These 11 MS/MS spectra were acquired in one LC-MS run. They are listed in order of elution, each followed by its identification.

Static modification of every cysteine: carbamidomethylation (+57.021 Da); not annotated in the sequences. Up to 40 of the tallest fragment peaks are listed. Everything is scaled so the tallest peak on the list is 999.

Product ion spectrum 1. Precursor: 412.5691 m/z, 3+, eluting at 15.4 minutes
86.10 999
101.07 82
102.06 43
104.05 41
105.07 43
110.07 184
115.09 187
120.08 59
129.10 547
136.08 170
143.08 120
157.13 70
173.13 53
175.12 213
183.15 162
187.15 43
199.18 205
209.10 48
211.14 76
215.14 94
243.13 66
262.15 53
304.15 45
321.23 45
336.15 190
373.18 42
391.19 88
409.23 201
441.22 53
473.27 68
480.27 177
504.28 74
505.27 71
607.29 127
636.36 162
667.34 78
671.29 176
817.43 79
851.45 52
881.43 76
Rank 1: IIKPLPHM[+15.9949]DR
ID confidence: 0.90
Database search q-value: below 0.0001; Stretches of unproven order: P4-L5, P6-D9
Peak identities: immonium L/I at 86.10; y1 at 175.12; a2 at 199.18; y5++ at 336.15; immonium H at 110.07; y5 at 671.29; int. PL-CO at 183.15; y5-CH4SO at 607.29; y7-CH4SO at 817.43; int. PL at 211.14; y7 at 881.43; y8++ at 505.27; y8-CH4SO++ at 473.27; y7++ at 441.22; y5-CH4SO++ at 304.15; y3-CH4SO at 373.18; immonium M at 104.05
Probable second peptide in the scan: AALESQGVAPHR, 3+, precursor 412.55. Ions: b2 at 143.08; y3 at 409.23; y4 at 480.27; y6 at 636.36; y8 at 851.45

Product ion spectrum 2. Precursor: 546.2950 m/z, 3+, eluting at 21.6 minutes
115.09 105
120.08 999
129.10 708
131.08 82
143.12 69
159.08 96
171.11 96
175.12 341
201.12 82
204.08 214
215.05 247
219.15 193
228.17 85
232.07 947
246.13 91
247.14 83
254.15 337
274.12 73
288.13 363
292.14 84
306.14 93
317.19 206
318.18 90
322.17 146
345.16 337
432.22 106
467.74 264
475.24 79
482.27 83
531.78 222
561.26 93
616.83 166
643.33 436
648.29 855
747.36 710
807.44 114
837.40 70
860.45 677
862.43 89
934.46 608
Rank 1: GTFVAVKPGHPAYHR
ID confidence: 0.99
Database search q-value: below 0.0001; Stretches of unproven order: G1-T2, A5-V6, P8-H10, P11-A12, Y13-H14
Peak identities: immonium F at 120.08; y8 at 934.46; y5 at 643.33; b3-H2O at 288.13; y1 at 175.12; y8++ at 467.74; y9++ at 531.78; y11++ at 616.83; y5++ at 322.17; b2 at 159.08; b3 at 306.14; int. FVA at 318.18; int. PGH at 292.14; a2 at 131.08; y3 at 475.24
Probable second peptide in the scan: ACLVSEDAAR, 2+, precursor 546.26. Ions: b2 at 232.07; y3 at 317.19; b3 at 345.16; y4 at 432.22; y5 at 561.26; y6 at 648.29; y7 at 747.36; y8 at 860.45

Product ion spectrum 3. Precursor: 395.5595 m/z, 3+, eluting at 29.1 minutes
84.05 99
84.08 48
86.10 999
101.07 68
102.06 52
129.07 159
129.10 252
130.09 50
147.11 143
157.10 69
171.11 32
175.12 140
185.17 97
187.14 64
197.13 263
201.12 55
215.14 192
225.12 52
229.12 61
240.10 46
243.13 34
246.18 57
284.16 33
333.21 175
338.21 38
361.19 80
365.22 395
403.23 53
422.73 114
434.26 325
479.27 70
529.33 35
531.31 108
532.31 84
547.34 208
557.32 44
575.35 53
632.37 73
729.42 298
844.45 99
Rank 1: AGVIDPTKVER
ID confidence: 0.99
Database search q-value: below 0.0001; Stretches of unproven order: T7-K8, V9-E10
Peak identities: immonium L/I at 86.10; y6++ at 365.22; y6 at 729.42; int. GV-CO at 129.10; b2 at 129.07; y1 at 175.12; y7++ at 422.73; immonium E-H2O at 84.05; y7 at 844.45; y5 at 632.37; y8++ at 479.27; int. GV at 157.10; a2 at 101.07; int. ID at 229.12; int. ID-CO at 201.12; y3 at 403.23; immonium E at 102.06; immonium K-NH3 at 84.08; y10++ at 557.32

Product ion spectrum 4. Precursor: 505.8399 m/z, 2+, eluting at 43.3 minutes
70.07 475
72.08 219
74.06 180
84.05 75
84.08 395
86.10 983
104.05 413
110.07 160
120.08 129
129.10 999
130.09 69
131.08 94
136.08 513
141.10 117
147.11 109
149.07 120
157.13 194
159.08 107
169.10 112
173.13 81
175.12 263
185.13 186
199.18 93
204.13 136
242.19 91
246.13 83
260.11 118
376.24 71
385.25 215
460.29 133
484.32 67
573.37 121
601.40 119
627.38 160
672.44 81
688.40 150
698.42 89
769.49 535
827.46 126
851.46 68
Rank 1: KLPATVLIR
ID confidence: 0.99
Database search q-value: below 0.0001; Stretches of unproven order: K1-L2, T5-I8
Peak identities: immonium L/I at 86.10; y7 at 769.49; immonium P at 70.07; immonium K-NH3 at 84.08; y1 at 175.12; immonium V at 72.08; y7++ at 385.25; immonium T at 74.06; y5 at 601.40; b2 at 242.19; y6 at 672.44; y7-H2O++ at 376.24

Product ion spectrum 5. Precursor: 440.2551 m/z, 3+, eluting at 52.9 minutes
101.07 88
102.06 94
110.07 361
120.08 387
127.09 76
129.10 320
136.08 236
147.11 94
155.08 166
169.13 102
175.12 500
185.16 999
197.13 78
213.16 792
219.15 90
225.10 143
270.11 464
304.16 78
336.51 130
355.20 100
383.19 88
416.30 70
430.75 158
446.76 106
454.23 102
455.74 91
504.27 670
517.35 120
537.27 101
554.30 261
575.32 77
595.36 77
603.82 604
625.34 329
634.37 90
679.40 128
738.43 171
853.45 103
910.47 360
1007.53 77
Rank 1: LVVPGDLAIHER
ID confidence: 0.99
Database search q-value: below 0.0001; Stretches of unproven order: L1-V2, I9-H10
Peak identities: a2 at 185.16; b2 at 213.16; y9++ at 504.27; y1 at 175.12; int. PGD at 270.11; immonium H at 110.07; y8 at 910.47; y5 at 625.34; y4 at 554.30; y6 at 738.43; int. PG at 155.08; y9+++ at 336.51; y7 at 853.45; int. VP-CO at 169.13; int. PGDLA at 454.23; immonium E at 102.06; y8++ at 455.74; int. PGDL at 383.19; int. VP at 197.13; y2 at 304.16; y9 at 1007.53; int. PG-CO at 127.09

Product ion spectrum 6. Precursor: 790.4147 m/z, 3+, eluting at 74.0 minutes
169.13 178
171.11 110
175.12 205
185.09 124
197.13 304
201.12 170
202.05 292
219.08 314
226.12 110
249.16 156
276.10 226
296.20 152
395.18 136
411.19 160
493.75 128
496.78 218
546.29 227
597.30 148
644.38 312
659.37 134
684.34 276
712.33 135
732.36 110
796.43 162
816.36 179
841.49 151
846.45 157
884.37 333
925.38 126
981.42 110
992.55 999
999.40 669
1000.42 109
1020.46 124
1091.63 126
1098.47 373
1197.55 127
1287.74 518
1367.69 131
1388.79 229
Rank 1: AM[+15.9949]GFDTGVSVTPVVPVHIGDQVK
ID confidence: 0.90
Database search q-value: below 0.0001; Stretches of unproven order: A1-M2, F4-V10, P12-V13, P15-V16, G19-K23
Peak identities: y9 at 992.55; y12 at 1287.74; b2 at 219.08; y12++ at 644.38; y13 at 1388.79; y5 at 546.29; b3 at 276.10; y9++ at 496.78; y7 at 796.43; int. PVV at 296.20; y6 at 659.37; y10 at 1091.63; b10 at 981.42

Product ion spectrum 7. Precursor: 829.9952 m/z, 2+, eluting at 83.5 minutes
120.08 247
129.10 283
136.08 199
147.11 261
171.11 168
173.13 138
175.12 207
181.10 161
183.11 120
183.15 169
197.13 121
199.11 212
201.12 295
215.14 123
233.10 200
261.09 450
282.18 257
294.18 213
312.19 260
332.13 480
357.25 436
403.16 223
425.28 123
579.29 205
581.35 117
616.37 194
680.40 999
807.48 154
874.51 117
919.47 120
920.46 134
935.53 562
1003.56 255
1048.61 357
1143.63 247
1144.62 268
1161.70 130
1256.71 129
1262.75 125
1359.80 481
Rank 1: LSVPTLLGAHALEPLK
ID confidence: 0.99
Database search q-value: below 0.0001; Stretches of unproven order: L1-S2, G8-A9, H10-E13, P14-L15
Peak identities: y13++ at 680.40; y9 at 935.53; y13 at 1359.80; y3 at 357.25; y10 at 1048.61; b2 at 201.12; y1-H2O at 129.10; y1 at 147.11; int. PTL at 312.19; b3-H2O at 282.18; int. PTL-H2O at 294.18; int. PT at 199.11; int. LG at 171.11; int. PT-H2O at 181.10; y7 at 807.48; a2 at 173.13; y11 at 1161.70; y12 at 1262.75; int. PTLL at 425.28; int. TL at 215.14; int. VP at 197.13; b2-H2O at 183.11; y11++ at 581.35

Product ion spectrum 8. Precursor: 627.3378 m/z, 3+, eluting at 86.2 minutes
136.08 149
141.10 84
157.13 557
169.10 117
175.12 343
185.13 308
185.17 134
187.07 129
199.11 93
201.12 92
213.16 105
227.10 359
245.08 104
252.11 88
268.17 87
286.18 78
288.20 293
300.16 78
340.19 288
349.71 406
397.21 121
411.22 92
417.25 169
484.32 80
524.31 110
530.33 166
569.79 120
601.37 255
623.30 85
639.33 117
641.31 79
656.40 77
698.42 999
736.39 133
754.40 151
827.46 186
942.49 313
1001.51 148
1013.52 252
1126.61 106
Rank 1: AITEPELLADEPALELR
ID confidence: 0.99
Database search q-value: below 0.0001; Stretches of unproven order: A1-I2, E4-E6
Peak identities: y6 at 698.42; a2 at 157.13; y6++ at 349.71; int. EP at 227.10; y1 at 175.12; y8 at 942.49; b2 at 185.13; y2 at 288.20; int. PEL at 340.19; y5 at 601.37; y9 at 1013.52; y7 at 827.46; y3 at 417.25; y4 at 530.33; b7 at 754.40; b7-H2O at 736.39; int. AD at 187.07; b4-H2O at 397.21; int. PA at 169.10; int. PELLAD at 639.33; int. PELLA at 524.31; y10 at 1126.61; int. DE at 245.08; int. EP-CO at 199.11; int. EPAL at 411.22; b3-H2O at 268.17; b6-H2O at 623.30; int. PA-CO at 141.10; b6 at 641.31; int. LAD at 300.16; b3 at 286.18

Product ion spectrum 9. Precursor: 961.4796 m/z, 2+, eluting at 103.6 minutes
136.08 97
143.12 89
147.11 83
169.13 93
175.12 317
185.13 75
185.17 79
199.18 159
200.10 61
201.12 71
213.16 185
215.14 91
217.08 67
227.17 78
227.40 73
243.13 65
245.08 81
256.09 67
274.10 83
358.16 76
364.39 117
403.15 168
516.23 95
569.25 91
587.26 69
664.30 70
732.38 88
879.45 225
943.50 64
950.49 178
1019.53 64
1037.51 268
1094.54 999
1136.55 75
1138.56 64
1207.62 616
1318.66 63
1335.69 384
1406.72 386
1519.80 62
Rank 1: GTDELAQLGSAFNQMLAR
ID confidence: 0.99
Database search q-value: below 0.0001; Stretches of unproven order: G1-D3, N13-A17
Peak identities: y10 at 1094.54; y11 at 1207.62; y13 at 1406.72; y12 at 1335.69; y1 at 175.12; y9 at 1037.51; y7 at 879.45; y8 at 950.49; b4 at 403.15; b5 at 516.23; int. EL-CO at 215.14; b6-H2O at 569.25; y6 at 732.38; b3 at 274.10; int. DE at 245.08; int. LA at 185.13; b6 at 587.26; int. TD at 217.08; b3-H2O at 256.09; int. EL at 243.13; y12-NH3 at 1318.66; y14 at 1519.80; int. AQ at 200.10

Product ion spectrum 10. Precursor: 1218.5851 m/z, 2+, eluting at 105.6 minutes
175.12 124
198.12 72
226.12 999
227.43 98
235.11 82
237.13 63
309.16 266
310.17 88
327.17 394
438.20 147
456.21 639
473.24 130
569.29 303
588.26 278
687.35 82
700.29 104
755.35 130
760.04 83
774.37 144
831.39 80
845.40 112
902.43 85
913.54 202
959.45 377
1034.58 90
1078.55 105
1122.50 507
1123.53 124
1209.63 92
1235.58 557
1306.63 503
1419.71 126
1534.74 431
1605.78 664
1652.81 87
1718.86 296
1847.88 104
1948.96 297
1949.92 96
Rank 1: DFPQTEIADLALYNASVDYYK
ID confidence: 0.99
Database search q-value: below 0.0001; Stretches of unproven order: D1-Q4, Y20-K21
Peak identities: int. PQ at 226.12; y14 at 1605.78; y3-NH3 at 456.21; y10 at 1235.58; y9 at 1122.50; y11 at 1306.63; y13 at 1534.74; int. PQT at 327.17; y8 at 959.45; int. PQTEI at 569.29; y17 at 1948.96; y15 at 1718.86; y4 at 588.26; int. PQT-H2O at 309.16; y6 at 774.37; y3 at 473.24; y12 at 1419.71; y7 at 845.40; b6-H2O at 700.29; y16 at 1847.88; y2 at 310.17; b8 at 902.43; a2 at 235.11; y5 at 687.35; b7 at 831.39; int. PQ-CO at 198.12

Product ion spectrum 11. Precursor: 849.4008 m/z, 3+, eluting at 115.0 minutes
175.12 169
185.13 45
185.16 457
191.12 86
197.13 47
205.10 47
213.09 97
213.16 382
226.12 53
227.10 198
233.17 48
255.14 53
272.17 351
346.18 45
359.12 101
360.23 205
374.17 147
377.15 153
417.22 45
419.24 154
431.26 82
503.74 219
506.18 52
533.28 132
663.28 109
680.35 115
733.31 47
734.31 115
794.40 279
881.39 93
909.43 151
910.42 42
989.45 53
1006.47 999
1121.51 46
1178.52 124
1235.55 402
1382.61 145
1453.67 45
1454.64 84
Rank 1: LVFAPEFSMAAFGGDPDNFNFPR
ID confidence: 0.99
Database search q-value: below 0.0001; Stretches of unproven order: L1-V2, P5-A10
Peak identities: y8 at 1006.47; a2 at 185.16; y11 at 1235.55; b2 at 213.16; y2 at 272.17; y6 at 794.40; y8++ at 503.74; b3 at 360.23; int. PE at 227.10; y1 at 175.12; y3 at 419.24; int. DNF at 377.15; y7 at 909.43; int. PEF at 374.17; y12 at 1382.61; y4 at 533.28; y10 at 1178.52; y5 at 680.35; int. PEFSMA at 663.28; int. DP at 213.09; b4 at 431.26; y2-NH3 at 255.14; y8-NH3 at 989.45; int. FG at 205.10; y9 at 1121.51; y13 at 1453.67

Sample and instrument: The sample under study is from Myxococcus xanthus DK 1622. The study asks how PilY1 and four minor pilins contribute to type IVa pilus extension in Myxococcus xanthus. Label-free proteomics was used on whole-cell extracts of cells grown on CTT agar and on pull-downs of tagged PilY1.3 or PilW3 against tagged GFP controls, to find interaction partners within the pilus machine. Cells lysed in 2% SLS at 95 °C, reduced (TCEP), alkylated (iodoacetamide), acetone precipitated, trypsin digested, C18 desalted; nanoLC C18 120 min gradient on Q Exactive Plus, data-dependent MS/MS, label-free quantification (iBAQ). The sample: strain: DK1622 derivative. Cleavage enzyme: trypsin.